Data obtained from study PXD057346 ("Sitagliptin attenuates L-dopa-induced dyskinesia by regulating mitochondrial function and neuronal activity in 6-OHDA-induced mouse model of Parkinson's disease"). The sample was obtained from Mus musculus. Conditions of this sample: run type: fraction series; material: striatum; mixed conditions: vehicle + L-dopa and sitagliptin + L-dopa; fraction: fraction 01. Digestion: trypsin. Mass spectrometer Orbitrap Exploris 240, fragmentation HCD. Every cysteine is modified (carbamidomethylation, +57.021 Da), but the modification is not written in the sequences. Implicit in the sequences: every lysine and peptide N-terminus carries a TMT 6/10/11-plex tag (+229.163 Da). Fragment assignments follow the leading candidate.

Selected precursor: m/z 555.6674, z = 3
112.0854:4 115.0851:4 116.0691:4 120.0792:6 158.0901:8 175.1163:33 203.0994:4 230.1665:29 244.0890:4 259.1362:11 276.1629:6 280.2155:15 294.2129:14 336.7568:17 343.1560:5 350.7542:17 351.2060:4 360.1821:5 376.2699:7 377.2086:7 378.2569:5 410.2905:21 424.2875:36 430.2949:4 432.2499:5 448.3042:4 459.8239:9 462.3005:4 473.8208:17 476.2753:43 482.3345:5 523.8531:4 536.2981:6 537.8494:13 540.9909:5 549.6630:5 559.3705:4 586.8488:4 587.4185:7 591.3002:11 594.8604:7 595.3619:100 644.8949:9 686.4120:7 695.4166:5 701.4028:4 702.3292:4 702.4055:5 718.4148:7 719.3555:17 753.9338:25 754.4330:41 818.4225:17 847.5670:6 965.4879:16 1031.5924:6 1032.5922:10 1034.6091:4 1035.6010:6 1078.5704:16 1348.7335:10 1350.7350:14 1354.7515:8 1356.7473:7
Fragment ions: 175.1163 -> y1 +R, 276.1629 -> y2 +T, 377.2086 -> y3 +T, 476.2753 -> y4 +V, 591.3002 -> y5 +D, 719.3555 -> y6 +Q, 360.1821 -> y6 2+, 818.4225 -> y7 +V, 965.4879 -> y8 +F, 1078.5704 -> y9 +L, 587.4185 -> b1 +K, 294.2129 -> b1 2+, 350.7542 -> b2 2+ +L, 847.5670 -> b3 +F, 424.2875 -> b3 2+, 473.8208 -> b4 2+ +V, 537.8494 -> b5 2+ +Q, 595.3619 -> b6 2+ +D, 644.8949 -> b7 2+ +V, 695.4166 -> b8 2+ +T, 158.0901 -> y1-NH3, 259.1362 -> y2-NH3, 702.3292 -> y6-NH3, 586.8488 -> b6-NH3 2+, 686.4120 -> b8-H2O 2+, 549.6630 -> prec-H2O 3+, 203.0994 -> int. TT, 244.0890 -> int. QD, 343.1560 -> int. VQD, 112.0854 -> immonium R-NH3, 120.0792 -> immonium F, 230.1665 -> intact tag
Peptide call: KLFVQDVTTR (0.99)
Mods: only the fixed ones
Theoretical neutral mass: 1664.0027 Da
Precursor mass error: -13.4 ppm
Bond coverage: 9 of 9
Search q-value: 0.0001
Source protein: Kinesin heavy chain isoform 5A (Kif5a, P33175)
Location: 799-808
Species: Mus musculus